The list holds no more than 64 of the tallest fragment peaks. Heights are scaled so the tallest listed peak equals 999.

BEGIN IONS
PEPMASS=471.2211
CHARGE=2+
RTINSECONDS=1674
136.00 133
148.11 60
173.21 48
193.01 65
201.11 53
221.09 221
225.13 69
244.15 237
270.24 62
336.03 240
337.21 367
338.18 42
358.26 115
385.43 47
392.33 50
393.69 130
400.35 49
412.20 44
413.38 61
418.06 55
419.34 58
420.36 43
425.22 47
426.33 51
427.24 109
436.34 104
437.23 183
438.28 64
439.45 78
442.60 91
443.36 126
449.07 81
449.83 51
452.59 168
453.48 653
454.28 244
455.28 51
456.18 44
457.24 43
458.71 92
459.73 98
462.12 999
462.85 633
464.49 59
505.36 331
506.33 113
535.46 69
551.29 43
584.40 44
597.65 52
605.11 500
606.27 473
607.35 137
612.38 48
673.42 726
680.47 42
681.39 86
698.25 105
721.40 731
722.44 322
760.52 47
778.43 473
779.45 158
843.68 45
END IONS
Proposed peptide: YGDTFNPK 99%
PTMs: none | Molecular formula: C43H60N10O14 | Monoisotopic mass: 940.4290 Da | Precursor error: -1.5 ppm | Share of listed intensity explained: 41% | Cleavages seen: 6 of 7 | Protein: ATP-binding cassette, subfamily B (SAMN02745229_04103, A0A1M6GK23) | Protein's organism: Butyrivibrio fibrisolvens | Order not shown by the fragments: P7-K8
Peaks accounted for:
m/z 462.12: p-18^2+
m/z 721.40: y6
m/z 778.43: y7
m/z 505.36: y4
m/z 722.44: y6 M+1
m/z 336.03: b3
m/z 244.15: y2
m/z 221.09: b2
m/z 437.23: b4
m/z 779.45: y7 M+1
m/z 358.26: y3
m/z 506.33: y4 M+1
m/z 698.25: b6
m/z 681.39: b6-17
m/z 438.28: b4 M+1
m/z 419.34: b4-18
m/z 584.40: b5

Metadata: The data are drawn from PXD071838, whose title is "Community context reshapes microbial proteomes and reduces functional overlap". Enzymatic digestion was performed using trypsin. Peptide fragmentation: CID. Fragments were measured at unit resolution, so match them within 0.5 m/z.